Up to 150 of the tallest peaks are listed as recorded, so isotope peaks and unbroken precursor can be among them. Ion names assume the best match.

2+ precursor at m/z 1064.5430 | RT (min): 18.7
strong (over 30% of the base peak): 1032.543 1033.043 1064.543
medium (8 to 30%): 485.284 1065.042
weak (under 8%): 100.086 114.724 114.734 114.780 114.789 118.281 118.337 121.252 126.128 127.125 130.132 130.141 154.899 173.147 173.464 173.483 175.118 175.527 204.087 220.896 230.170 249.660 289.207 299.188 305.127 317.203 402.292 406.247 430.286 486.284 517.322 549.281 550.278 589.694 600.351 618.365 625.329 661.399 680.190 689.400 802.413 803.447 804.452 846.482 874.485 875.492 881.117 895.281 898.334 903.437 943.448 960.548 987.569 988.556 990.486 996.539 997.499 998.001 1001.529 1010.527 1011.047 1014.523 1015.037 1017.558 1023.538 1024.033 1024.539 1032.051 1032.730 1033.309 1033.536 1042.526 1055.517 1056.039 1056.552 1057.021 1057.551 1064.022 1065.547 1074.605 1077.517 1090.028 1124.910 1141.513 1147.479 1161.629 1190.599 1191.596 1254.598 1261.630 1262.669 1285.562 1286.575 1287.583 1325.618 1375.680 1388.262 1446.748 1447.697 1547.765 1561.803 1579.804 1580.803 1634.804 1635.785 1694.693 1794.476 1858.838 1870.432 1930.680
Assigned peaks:
175.12: y_1 +R
549.28: y_5
1141.51: y_11
1254.60: y_12 +I
1325.62: y_13 +A
317.20: b_1 +[TMT6plex]-S
430.29: b_2 +L
517.32: b_3 +S
618.37: b_4 +T
689.40: b_5 +A
803.45: b_6 +N
874.49: b_7 +A
987.57: b_8 +I
1074.61: b_9 +S
1161.63: b_10 +S
1262.67: b_11 +T
1579.80: b_14 +TTD
305.13: y_2-17
485.28: y_5-64
990.49: y_10-64
1077.52: y_11-64
1190.60: y_12-64
1261.63: y_13-64
1375.68: y_14-64
1547.77: y_16-64
1634.80: y_17-64
600.35: b_4-18
1446.75: b_13-18
1561.80: b_14-18
289.21: a_1
402.29: a_2
846.48: a_7
1032.54: precursor-64^2
1056.04: precursor-17^2
1064.54: precursor^2
230.17: intact tag
126.13: tag reporter
127.13: tag reporter
130.13: tag reporter
130.14: tag reporter
486.28: y_5-64 isotope
804.45: b_6 isotope
875.49: b_7 isotope
1033.04: precursor-64^2 isotope
1065.04: precursor^2 isotope
1065.55: precursor^2 2nd isotope
1191.60: y_12-64 isotope
1580.80: b_14 isotope
Best candidate: [TMT6plex]-SLSTANAISSTTTDGGLM[Oxidation]R
Probability correct: 0.99
Could also be: none
Mods: a TMT 6/10/11-plex tag on the N-terminus and oxidation on M18
Organism: Chlamydomonas reinhardtii
Residues whose order the peaks leave open: T12-D14, G15-M18

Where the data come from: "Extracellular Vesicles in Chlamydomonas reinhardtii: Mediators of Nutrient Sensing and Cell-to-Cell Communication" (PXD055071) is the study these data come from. In terms of species, the sample is from Chlamydomonas reinhardtii. Digest: trypsin. Fragmentation by HCD; spectra measured on Orbitrap Fusion.